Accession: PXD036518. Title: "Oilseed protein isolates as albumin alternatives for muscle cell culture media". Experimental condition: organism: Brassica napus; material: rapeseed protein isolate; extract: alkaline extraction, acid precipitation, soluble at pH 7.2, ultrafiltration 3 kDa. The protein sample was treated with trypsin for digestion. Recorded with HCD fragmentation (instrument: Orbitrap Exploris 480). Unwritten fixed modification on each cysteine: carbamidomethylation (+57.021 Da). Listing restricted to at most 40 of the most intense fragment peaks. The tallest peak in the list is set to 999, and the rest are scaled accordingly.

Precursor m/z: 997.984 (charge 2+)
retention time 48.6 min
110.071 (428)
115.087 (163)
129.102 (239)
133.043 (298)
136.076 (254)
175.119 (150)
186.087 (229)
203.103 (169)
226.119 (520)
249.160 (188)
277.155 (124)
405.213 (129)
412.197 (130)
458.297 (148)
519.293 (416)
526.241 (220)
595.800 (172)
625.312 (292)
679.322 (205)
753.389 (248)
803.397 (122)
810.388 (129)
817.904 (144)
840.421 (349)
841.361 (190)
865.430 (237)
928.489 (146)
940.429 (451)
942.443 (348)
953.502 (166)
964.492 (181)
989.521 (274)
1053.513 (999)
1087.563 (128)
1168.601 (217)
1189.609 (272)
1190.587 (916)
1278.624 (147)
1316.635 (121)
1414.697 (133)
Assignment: GSIHNNAM[Oxidation]VLPQWNVNAN - tentative
Peak labels:
ion	m/z
b10	1053.513
b9	940.429
immonium H	110.071
y8	942.443
internal PQWNV	625.312
b10-CH4SO	989.521
y2-H2O	186.087
internal PQWN	526.241
b8	841.361
b12	1278.624
internal PQW	412.197